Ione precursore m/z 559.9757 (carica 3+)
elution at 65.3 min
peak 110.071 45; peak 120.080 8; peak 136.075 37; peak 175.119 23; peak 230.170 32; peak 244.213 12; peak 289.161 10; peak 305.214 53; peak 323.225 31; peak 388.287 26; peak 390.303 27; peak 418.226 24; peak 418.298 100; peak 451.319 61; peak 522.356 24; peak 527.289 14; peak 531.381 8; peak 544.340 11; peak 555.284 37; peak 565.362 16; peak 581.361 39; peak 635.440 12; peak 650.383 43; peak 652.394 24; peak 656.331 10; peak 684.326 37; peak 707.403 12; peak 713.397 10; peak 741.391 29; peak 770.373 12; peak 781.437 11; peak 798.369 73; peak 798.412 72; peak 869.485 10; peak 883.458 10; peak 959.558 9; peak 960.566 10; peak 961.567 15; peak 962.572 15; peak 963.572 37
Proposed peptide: [TMTpro]-LYC[Carbamidomethyl]GVESNK[TMTpro]
Match probability: 0.99
Alternatives: none found
Molecular formula: C61[13C]14H122N14[15N]4O22S; Monoisotopic mass: 1676.9053 Da; Precursor mass error: -0.0 ppm; Share of listed intensity explained: 44%; Cleavages seen: 8 of 8; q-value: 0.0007
Peaks accounted for:
451.319,y1
565.362,y2
652.394,y3
781.437,y4
418.298,b1
581.361,b2
741.391,b3
798.412,b4
390.303,a1
713.397,a3
136.075,imm Y
305.214,whole tag

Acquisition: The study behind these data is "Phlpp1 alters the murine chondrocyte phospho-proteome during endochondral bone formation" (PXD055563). The sample originates from Mus musculus. The proteins had been digested by trypsin. Measured on Orbitrap Fusion Lumos.